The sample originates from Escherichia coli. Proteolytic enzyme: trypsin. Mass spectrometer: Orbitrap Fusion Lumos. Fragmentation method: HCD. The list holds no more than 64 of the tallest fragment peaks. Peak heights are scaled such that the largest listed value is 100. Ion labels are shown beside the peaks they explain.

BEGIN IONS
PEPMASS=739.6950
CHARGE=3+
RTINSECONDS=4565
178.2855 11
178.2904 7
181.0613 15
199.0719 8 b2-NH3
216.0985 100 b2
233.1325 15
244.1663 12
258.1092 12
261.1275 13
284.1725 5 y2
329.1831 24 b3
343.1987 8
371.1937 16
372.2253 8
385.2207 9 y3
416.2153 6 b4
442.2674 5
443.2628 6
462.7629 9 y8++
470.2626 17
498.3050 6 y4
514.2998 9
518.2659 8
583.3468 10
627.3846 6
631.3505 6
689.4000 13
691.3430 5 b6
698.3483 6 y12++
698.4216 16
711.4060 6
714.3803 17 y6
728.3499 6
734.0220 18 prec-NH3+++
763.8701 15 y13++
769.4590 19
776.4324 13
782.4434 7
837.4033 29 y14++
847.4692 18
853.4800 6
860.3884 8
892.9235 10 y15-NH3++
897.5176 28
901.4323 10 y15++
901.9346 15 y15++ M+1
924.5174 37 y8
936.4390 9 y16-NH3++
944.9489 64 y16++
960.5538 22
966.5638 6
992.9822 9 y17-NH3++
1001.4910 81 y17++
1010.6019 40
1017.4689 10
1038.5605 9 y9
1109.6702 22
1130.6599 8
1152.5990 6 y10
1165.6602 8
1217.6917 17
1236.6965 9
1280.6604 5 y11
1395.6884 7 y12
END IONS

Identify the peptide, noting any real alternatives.
  SQLSQFMDQNNPLSEITHK (99%)

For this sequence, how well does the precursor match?
Theoretical m/z 739.6917; mass error +4.5 ppm.

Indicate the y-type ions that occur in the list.
y2, y3, y4, y6, y8, y9, y10, y11, y12, y13, y14, y15, y16 and y17.

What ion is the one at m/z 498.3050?
For m/z 498.3050, the assignment is y4: the last 4 residues (ITHK), charge 1+.

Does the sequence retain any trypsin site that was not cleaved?
The peptide contains none.